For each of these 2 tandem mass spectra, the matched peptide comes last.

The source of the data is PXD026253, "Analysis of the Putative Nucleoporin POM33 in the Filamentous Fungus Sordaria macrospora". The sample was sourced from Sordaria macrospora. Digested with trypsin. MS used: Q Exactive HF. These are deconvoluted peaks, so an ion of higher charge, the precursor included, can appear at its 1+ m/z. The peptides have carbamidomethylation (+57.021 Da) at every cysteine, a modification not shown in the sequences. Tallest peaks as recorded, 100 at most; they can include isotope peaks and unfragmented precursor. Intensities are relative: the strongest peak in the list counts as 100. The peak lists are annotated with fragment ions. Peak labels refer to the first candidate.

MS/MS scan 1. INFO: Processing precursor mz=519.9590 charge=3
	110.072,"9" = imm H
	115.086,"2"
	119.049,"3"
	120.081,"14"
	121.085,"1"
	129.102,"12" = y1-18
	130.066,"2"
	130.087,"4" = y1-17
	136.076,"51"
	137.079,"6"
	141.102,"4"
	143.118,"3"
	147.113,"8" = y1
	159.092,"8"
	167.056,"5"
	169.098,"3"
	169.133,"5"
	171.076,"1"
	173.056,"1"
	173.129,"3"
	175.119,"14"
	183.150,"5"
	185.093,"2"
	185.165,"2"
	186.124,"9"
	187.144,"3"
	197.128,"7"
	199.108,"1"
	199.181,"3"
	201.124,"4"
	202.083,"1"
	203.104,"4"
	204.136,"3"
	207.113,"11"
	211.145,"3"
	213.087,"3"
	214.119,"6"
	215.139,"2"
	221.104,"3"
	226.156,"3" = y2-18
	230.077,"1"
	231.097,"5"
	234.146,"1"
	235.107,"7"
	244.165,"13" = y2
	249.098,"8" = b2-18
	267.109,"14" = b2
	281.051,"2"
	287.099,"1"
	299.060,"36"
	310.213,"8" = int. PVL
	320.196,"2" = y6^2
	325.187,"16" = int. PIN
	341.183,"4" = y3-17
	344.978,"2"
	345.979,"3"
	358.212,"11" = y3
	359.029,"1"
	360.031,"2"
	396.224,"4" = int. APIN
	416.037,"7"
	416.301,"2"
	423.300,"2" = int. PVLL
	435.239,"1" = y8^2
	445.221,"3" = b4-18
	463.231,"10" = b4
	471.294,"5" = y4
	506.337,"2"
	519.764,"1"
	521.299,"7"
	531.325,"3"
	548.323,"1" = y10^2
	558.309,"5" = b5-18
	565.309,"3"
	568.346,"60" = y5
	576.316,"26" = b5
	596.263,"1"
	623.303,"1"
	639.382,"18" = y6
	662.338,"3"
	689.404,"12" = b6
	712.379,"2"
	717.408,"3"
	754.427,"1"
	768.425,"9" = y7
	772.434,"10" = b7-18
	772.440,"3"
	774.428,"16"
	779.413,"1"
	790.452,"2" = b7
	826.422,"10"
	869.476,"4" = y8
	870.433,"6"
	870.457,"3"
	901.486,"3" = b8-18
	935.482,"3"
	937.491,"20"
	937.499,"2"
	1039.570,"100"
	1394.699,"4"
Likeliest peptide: EHPVLLTEAPINPK (confidence 0.99)
Intensity explained: 38%
Cleavages seen: 11 of 13
Residues the ladder does not order: E1-H2, P3-V4

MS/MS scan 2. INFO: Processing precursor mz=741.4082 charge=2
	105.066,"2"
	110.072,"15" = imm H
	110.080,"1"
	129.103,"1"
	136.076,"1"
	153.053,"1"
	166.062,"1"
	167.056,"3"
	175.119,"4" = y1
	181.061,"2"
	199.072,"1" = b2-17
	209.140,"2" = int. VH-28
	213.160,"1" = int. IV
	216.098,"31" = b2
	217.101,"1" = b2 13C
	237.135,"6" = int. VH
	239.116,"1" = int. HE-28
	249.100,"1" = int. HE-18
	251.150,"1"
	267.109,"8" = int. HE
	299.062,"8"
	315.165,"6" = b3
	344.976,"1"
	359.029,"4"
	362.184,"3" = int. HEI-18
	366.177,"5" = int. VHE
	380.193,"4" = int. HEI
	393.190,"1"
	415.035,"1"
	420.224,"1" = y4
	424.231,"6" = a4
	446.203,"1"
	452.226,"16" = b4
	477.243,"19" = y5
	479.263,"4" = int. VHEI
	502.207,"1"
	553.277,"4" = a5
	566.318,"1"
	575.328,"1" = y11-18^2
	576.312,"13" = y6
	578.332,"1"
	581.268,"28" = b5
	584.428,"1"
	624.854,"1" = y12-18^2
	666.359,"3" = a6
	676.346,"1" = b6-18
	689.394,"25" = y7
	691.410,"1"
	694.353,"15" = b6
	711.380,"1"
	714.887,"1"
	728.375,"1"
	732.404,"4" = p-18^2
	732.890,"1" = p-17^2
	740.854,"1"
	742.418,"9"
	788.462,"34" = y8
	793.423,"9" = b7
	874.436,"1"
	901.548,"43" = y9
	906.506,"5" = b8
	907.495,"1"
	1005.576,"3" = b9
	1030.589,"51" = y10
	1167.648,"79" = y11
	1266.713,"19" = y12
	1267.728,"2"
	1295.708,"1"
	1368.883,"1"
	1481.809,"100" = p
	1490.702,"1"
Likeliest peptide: SQVHEIVLVGGSTR (confidence 0.99)
Intensity explained: 92%
Cleavages seen: 10 of 13
Source protein: Heat shock protein 70 (SMACR_08900, A0A8S8ZGZ7)
Organism: Sordaria macrospora
Residues the ladder does not order: S1-Q2, G11-T13